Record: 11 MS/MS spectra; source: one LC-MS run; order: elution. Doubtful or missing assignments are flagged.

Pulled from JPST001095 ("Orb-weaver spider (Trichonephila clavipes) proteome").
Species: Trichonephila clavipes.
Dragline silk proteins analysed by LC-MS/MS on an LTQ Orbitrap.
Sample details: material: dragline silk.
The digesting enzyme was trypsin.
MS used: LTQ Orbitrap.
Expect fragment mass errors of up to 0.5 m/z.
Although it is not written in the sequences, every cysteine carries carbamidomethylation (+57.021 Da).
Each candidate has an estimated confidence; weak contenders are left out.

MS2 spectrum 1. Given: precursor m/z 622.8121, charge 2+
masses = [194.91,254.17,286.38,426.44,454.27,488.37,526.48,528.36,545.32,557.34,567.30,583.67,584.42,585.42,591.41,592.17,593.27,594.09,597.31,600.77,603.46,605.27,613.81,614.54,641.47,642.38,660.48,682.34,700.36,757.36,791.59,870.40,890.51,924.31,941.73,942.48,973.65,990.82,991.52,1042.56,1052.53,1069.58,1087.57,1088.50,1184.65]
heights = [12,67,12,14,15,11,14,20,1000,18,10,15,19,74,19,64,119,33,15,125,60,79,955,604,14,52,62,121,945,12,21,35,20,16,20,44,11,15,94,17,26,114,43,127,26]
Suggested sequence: RPTVMN[Deamidated]GGGAQR
Estimated confidence: near certain
Modified residues: deamidation on N6; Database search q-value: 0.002
Fragment assignments:
- 545.32: y6
- 660.48: y7 +N[Deamidated]
- 890.51: y9 +VM
- 991.52: y10 +T
- 1088.50: y11 +P
- 254.17: b2 +RP
- 585.42: b5 +TVM
- 700.36: b6 +N[Deamidated]
- 942.48: b10
- 642.38: y7-18
- 682.34: b6-18
- 1052.53: b11-18
- 613.81: parent-18(2+)

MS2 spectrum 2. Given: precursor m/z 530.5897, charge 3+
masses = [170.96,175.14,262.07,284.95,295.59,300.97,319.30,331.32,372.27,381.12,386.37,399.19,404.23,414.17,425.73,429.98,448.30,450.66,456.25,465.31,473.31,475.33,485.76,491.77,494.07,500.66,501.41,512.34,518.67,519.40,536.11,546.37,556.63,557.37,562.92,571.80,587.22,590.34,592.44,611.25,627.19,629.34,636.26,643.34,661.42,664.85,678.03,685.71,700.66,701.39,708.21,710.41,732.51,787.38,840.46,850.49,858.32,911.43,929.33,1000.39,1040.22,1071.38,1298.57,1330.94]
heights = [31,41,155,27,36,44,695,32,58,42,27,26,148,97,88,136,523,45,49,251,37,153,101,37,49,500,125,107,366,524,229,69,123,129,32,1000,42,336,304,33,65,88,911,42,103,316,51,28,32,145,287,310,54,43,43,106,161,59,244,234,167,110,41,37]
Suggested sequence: unidentified

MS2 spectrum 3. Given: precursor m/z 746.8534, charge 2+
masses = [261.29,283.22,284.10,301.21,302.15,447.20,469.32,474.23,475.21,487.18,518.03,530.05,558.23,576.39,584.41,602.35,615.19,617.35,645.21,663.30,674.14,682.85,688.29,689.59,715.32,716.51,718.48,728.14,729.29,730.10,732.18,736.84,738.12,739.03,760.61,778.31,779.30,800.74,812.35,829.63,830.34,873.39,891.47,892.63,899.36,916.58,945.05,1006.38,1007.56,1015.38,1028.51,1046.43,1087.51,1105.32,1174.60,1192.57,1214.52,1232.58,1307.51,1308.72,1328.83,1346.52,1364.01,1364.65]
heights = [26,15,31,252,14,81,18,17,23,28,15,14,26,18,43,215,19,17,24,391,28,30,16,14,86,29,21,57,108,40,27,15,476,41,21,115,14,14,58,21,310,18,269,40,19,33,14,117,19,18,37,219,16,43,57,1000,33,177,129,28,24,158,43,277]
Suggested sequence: KGN[Deamidated]SVDIDSEWNK
Estimated confidence: near certain
Modified residues: deamidation on N3; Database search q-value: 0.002
Fragment assignments:
- 261.29: y2 +NK
- 447.20: y3 +W
- 663.30: y5 +SE
- 778.31: y6 +D
- 891.47: y7 +I
- 1006.38: y8 +D
- 1192.57: y10 +SV
- 1307.51: y11 +N[Deamidated]
- 1364.65: y12 +G
- 682.85: y12(2+)
- 301.21: b3 +KGN[Deamidated]
- 487.18: b5 +SV
- 602.35: b6 +D
- 715.32: b7 +I
- 830.34: b8 +D
- 1046.43: b10 +SE
- 1232.58: b11 +W
- 1346.52: b12 +N
- 558.23: y4-18
- 873.39: y7-18
- 1087.51: y9-18
- 1174.60: y10-18
- 284.10: b3-17
- 812.35: b8-18
- 899.36: b9-18
- 1028.51: b10-18
- 1214.52: b11-18
- 738.12: parent-18(2+)
- 716.51: b7 iso1
- 779.30: y6 iso1
- 892.63: y7 iso1
- 1007.56: y8 iso1

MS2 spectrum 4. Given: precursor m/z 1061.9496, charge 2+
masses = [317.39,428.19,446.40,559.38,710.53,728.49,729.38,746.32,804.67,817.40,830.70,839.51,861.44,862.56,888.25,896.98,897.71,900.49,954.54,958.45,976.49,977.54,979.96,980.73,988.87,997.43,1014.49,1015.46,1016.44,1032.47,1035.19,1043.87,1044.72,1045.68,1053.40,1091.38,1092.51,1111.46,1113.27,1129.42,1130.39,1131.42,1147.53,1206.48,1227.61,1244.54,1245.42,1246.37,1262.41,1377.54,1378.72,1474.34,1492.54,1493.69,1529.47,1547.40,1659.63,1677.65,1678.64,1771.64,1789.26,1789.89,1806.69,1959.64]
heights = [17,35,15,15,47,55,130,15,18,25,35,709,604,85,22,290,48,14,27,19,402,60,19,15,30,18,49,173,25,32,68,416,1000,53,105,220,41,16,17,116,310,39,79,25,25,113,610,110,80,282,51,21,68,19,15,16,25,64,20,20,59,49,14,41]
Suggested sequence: QSDDGKDGNDDN[Deamidated]GNMLEGLK
Estimated confidence: near certain
Modified residues: deamidation on N12; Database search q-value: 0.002
Fragment assignments:
- 559.38: y5
- 861.44: y8 +GNM
- 976.49: y9 +N[Deamidated]
- 1091.38: y10 +D
- 1206.48: y11 +D
- 1377.54: y13 +GN
- 1492.54: y14 +D
- 896.98: y17(2+) +DGK
- 954.54: y18(2+) +D
- 746.32: b7
- 1032.47: b10 +GND
- 1147.53: b11 +D
- 1262.41: b12 +N[Deamidated]
- 1806.69: b17
- 728.49: b7-18
- 729.38: b7-17
- 1014.49: b10-18
- 1015.46: b10-17
- 1129.42: b11-18
- 1130.39: b11-17
- 1244.54: b12-18
- 1245.42: b12-17
- 1959.64: b19-17
- 839.51: y16(2+) or b16(2+)
- 862.56: y8 iso1
- 977.54: y9 iso1
- 1016.44: b10-17 iso1
- 1092.51: y10 iso1
- 1131.42: b11-17 iso1
- 1246.37: b12-17 iso1
- 1378.72: y13 iso1
- 1493.69: y14 iso1

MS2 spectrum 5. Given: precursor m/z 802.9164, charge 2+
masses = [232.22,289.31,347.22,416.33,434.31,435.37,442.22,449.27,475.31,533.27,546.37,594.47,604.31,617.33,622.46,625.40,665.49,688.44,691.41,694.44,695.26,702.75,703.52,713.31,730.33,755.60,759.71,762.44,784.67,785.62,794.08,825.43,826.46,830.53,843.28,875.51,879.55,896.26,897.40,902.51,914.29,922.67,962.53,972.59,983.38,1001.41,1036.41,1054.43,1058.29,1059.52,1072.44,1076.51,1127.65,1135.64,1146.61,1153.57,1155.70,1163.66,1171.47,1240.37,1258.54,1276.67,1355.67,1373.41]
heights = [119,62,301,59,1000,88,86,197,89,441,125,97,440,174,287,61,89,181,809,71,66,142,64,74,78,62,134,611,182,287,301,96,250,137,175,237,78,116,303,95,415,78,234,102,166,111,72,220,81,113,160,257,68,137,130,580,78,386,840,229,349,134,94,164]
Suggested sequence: ISQLSNSLASAVSN[Deamidated]GR
Estimated confidence: near certain
Modified residues: deamidation on N14; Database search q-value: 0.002
Fragment assignments:
- 232.22: y2 +GR
- 347.22: y3 +N[Deamidated]
- 434.31: y4 +S
- 533.27: y5 +V
- 604.31: y6 +A
- 691.41: y7 +S
- 762.44: y8 +A
- 875.51: y9 +L
- 962.53: y10 +S
- 1076.51: y11 +N
- 1163.66: y12 +S
- 1276.67: y13 +L
- 442.22: b4
- 730.33: b7 +SNS
- 1001.41: b10 +LAS
- 1258.54: b13 +AVS
- 416.33: y4-18
- 1059.52: y11-17
- 1146.61: y12-17
- 625.40: b6-18
- 713.31: b7-17
- 825.43: b8-18
- 826.46: b8-17
- 1153.57: b12-18
- 1355.67: b14-18
- 794.08: parent-18(2+)
- 435.37: y4 iso1

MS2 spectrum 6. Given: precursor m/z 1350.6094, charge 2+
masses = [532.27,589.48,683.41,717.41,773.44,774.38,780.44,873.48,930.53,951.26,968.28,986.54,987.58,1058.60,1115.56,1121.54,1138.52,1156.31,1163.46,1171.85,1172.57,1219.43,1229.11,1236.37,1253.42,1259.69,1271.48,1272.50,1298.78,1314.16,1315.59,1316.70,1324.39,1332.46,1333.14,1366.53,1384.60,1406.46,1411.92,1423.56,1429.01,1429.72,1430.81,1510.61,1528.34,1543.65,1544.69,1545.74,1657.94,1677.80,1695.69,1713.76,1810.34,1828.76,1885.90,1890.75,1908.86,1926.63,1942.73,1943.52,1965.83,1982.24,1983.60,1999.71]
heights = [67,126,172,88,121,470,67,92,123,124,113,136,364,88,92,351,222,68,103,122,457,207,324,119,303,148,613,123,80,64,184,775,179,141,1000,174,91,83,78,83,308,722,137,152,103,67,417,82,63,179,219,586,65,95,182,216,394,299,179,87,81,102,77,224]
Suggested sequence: GWNTGNAGGGNGLDLGSGGAGGVGGAGGAGN[Deamidated]GR
Estimated confidence: very likely
Modified residues: deamidation on N31; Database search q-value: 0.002
Fragment assignments:
- 532.27: y6
- 589.48: y7 +G
- 717.41: y9 +GA
- 774.38: y10 +G
- 873.48: y11 +V
- 930.53: y12 +G
- 987.58: y13 +G
- 1058.60: y14 +A
- 1115.56: y15 +G
- 1172.57: y16 +G
- 1259.69: y17 +S
- 1316.70: y18 +G
- 1429.72: y19 +L
- 1544.69: y20 +D
- 1657.94: y21 +L
- 1828.76: y23 +NG
- 1885.90: y24 +G
- 1121.54: y29(2+)
- 1229.11: y31(2+) +NT
- 986.54: b11
- 1271.48: b14 +GLD
- 1384.60: b15 +L
- 1713.76: b20
- 683.41: b7-18
- 968.28: b11-18
- 1138.52: b13-18
- 1366.53: b15-18
- 1423.56: b16-18
- 1510.61: b17-18
- 1695.69: b20-18
- 1908.86: b23-18
- 1965.83: b24-18
- 1272.50: b14 iso1
- 1430.81: y19 iso1
- 1545.74: y20 iso1

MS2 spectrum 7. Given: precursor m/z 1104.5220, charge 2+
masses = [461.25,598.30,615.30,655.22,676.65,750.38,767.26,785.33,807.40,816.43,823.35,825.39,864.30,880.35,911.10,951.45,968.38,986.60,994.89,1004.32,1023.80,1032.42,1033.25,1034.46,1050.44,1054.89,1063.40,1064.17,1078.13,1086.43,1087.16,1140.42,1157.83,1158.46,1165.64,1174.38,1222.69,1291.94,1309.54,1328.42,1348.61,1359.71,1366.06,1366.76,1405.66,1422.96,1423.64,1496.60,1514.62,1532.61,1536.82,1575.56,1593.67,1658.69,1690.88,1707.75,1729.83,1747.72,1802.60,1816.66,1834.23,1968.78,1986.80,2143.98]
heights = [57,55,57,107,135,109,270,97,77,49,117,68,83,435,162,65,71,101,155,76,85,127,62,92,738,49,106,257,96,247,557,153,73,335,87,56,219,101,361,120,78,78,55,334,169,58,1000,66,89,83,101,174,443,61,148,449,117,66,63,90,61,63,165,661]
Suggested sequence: GSGWLNGLGGSGN[Deamidated]GLGM[Oxidation]GSASGLGK
Estimated confidence: near certain
Modified residues: deamidation on N13 and oxidation on M17; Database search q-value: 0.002
Fragment assignments:
- 461.25: y5
- 823.35: y9
- 880.35: y10 +G
- 1050.44: y12 +GL
- 1165.64: y13 +N[Deamidated]
- 1222.69: y14 +G
- 1309.54: y15 +S
- 1366.76: y16 +G
- 1423.64: y17 +G
- 1536.82: y18 +L
- 1593.67: y19 +G
- 1707.75: y20 +N
- 911.10: y21(2+) +L
- 615.30: b6
- 785.33: b8 +GL
- 986.60: b11 +GGS
- 1158.46: b13 +GN[Deamidated]
- 1532.61: b17
- 1747.72: b20 +GSA
- 1348.61: y16-18
- 1405.66: y17-18
- 994.89: y22-18(2+)
- 598.30: b6-17
- 655.22: b7-17
- 767.26: b8-18
- 825.39: b9-17
- 968.38: b11-18
- 1140.42: b13-18
- 1514.62: b17-18
- 1658.69: b19-18
- 1729.83: b20-18
- 1816.66: b21-18
- 1986.80: b23-18
- 1032.42: y12-18 or y23(2+)

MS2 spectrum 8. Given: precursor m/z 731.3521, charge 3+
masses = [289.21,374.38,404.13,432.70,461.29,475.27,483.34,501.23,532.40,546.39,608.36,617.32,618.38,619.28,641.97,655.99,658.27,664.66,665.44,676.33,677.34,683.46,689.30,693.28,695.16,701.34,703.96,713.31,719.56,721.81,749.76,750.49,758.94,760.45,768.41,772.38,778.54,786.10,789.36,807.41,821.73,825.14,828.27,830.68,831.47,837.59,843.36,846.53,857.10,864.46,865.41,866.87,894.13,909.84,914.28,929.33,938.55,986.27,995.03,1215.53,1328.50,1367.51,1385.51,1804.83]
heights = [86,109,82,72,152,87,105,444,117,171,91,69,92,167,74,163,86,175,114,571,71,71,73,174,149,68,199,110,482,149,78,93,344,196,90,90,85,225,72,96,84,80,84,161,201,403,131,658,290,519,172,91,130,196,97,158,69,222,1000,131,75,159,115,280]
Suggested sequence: GSGWLN[Deamidated]GLGGSGNGLGMGSASGLGK
Estimated confidence: very likely
Modified residues: deamidation on N6; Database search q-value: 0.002
Fragment assignments:
- 461.29: y5
- 532.40: y6 +A
- 619.28: y7 +S
- 676.33: y8 +G
- 807.41: y9 +M
- 404.13: y9(2+)
- 864.46: y10 +G
- 432.70: y10(2+)
- 703.96: y17(2+)
- 760.45: y18(2+) +L
- 846.53: y20(2+) +N[Deamidated]G
- 1804.83: y21 +L
- 501.23: b5
- 843.36: b9
- 1215.53: b14
- 608.36: b14(2+)
- 1328.50: b15 +L
- 664.66: b15(2+)
- 1385.51: b16 +G
- 693.28: b16(2+)
- 758.94: b17(2+) +M
- 830.68: b19(2+) +GS
- 866.87: b20(2+) +A
- 909.84: b21(2+) +S
- 938.55: b22(2+) +G
- 995.03: b23(2+) +L
- 658.27: y8-18
- 837.59: y20-18(2+)
- 894.13: y21-18(2+)
- 768.41: b8-18
- 655.99: b15-18(2+)
- 749.76: b17-18(2+)
- 778.54: b18-18(2+)
- 929.33: b22-18(2+)
- 677.34: y8 iso1
- 865.41: y10 iso1

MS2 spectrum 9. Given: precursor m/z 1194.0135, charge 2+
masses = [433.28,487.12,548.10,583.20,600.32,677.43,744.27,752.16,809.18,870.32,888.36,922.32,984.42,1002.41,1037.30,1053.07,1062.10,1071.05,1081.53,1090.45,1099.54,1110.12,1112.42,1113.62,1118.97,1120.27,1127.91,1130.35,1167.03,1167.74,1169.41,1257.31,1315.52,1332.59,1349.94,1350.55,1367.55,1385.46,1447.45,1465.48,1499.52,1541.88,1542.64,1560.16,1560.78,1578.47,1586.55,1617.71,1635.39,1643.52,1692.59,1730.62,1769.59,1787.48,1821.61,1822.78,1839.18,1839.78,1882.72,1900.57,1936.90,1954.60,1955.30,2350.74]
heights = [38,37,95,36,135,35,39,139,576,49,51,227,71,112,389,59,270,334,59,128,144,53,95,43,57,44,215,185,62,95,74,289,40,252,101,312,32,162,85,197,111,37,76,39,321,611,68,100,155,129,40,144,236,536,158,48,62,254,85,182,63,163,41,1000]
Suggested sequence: LDSGNIGSGSNQGYDLGGFDWGGN
Estimated confidence: near certain
Modified residues: none; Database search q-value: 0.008
Fragment assignments:
- 433.28: y4
- 548.10: y5 +D
- 752.16: y7 +GF
- 809.18: y8 +G
- 922.32: y9 +L
- 1037.30: y10 +D
- 1257.31: y12 +GY
- 1385.46: y13 +Q
- 1499.52: y14 +N
- 1586.55: y15 +S
- 1643.52: y16 +G
- 1730.62: y17 +S
- 1787.48: y18 +G
- 1900.57: y19 +I
- 487.12: b5
- 600.32: b6 +I
- 744.27: b8 +GS
- 888.36: b10 +GS
- 1002.41: b11 +N
- 1130.35: b12 +Q
- 1350.55: b14 +GY
- 1465.48: b15 +D
- 1578.47: b16 +L
- 1635.39: b17 +G
- 1692.59: b18 +G
- 1839.78: b19 +F
- 1954.60: b20 +D
- 1367.55: y13-18
- 1769.59: y18-18
- 1882.72: y19-18
- 583.20: b6-17
- 870.32: b10-18
- 984.42: b11-18
- 1112.42: b12-18
- 1169.41: b13-18
- 1332.59: b14-18
- 1447.45: b15-18
- 1617.71: b17-18
- 1821.61: b19-18
- 1936.90: b20-18
- 1113.62: b12-18 iso1

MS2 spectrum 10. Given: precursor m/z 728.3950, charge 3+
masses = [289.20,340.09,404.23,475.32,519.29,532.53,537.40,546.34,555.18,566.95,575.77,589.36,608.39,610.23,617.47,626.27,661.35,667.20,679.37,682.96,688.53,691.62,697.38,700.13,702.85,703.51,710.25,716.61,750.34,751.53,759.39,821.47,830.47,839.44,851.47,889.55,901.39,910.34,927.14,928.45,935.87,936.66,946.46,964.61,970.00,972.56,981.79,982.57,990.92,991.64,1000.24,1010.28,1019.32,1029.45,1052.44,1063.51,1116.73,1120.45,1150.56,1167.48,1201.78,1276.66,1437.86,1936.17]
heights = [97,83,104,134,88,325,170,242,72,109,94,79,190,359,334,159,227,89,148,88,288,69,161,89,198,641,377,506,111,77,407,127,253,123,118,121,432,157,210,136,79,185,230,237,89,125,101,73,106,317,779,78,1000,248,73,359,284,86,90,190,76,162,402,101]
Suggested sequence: AIAGPTVQILVSSGSVNNN[Deamidated]NVK
Estimated confidence: toss-up
Could also be: AIAGPTVQILVSSGSVNNNN[Deamidated]VK - long shot; AIAGPTVQILVSSGSVNN[Deamidated]NNVK - long shot
These differ only in where the modification sits.
Fragment assignments for the leading candidate:
- 475.32: y4
- 589.36: y5 +N
- 703.51: y6 +N
- 889.55: y8 +SV
- 946.46: y9 +G
- 1120.45: y11 +SS
- 667.20: y13(2+) +LV
- 935.87: y18(2+)
- 1000.24: y20(2+) +AG
- 851.47: b9
- 1063.51: b11 +LV
- 532.53: b11(2+)
- 1150.56: b12 +S
- 575.77: b12(2+)
- 691.62: b15(2+) +SGS
- 1019.32: b21(2+)
- 928.45: y9-18
- 927.14: y18-18(2+)
- 990.92: y20-18(2+)
- 566.95: b12-18(2+)
- 1276.66: b14-18
- 1010.28: b21-18(2+)
- 610.23: b7 or y12(2+)
- 964.61: b10 or y19(2+)

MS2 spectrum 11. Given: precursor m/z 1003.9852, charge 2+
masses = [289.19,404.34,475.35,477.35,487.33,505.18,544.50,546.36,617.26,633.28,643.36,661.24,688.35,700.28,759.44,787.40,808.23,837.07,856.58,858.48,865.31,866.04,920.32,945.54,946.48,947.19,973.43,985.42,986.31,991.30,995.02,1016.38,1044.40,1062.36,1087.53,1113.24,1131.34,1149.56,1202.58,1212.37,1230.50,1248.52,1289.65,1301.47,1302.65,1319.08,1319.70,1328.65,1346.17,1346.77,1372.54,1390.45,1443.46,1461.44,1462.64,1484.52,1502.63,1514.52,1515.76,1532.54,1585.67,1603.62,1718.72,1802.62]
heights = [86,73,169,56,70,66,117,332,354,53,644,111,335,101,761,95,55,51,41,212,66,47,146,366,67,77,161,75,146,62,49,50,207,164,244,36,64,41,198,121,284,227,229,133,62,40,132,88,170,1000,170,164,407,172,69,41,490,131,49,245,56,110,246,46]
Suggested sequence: YGGLGRGGDSSAVAAAAAADGGR
Estimated confidence: likely
Could also be: YGGLGRGGDSSAAVAAAAADGGR - long shot
Two adjacent residues could be the other way round.
Fragment assignments for the leading candidate:
- 289.19: y3 +GGR
- 404.34: y4 +D
- 475.35: y5 +A
- 546.36: y6 +A
- 617.26: y7 +A
- 688.35: y8 +A
- 759.44: y9 +A
- 1087.53: y13
- 544.50: y13(2+)
- 1289.65: y15 +DS
- 1346.77: y16 +G
- 865.31: y20(2+)
- 661.24: b7
- 920.32: b10 +GDS
- 1248.52: b14
- 1319.70: b15 +A
- 1390.45: b16 +A
- 1461.44: b17 +A
- 1532.54: b18 +A
- 1603.62: b19 +A
- 1718.72: b20 +D
- 1328.65: y16-18
- 856.58: y20-18(2+)
- 643.36: b7-18
- 700.28: b8-18
- 1230.50: b14-18
- 1301.47: b15-18
- 1372.54: b16-18
- 1514.52: b18-18
- 1585.67: b19-18
- 633.28: a7
- 1149.56: a13
- 995.02: parent-18(2+)
- 1462.64: b17 iso1